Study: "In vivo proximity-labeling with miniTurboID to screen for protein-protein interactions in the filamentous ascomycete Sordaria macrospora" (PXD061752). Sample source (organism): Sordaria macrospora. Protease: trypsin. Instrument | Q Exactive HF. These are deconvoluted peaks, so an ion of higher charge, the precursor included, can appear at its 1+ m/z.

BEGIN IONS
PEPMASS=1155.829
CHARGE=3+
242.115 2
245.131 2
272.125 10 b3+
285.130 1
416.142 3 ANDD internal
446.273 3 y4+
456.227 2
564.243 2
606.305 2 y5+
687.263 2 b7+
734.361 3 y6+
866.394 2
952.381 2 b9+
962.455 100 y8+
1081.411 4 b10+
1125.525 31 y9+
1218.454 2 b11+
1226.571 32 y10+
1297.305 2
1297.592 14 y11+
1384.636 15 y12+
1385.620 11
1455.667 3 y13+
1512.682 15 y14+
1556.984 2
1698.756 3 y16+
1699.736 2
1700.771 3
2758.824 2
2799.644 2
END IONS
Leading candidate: (ac)-SAANDDAQHEHTFDSVDAGASATYPMQC(cam)SALR
Est. probability: 99%
Next best: none
Elemental formula: C142H213N43O55S2; Calculated monoisotopic mass: 3464.4634 Da; Bond coverage: 16 of 31; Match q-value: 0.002; From protein: Eukaryotic translation initiation factor 5A (SMACR_01714, A0A8S9A1U8); Position in protein: 2-33; Neutral mass: 3464.465 Da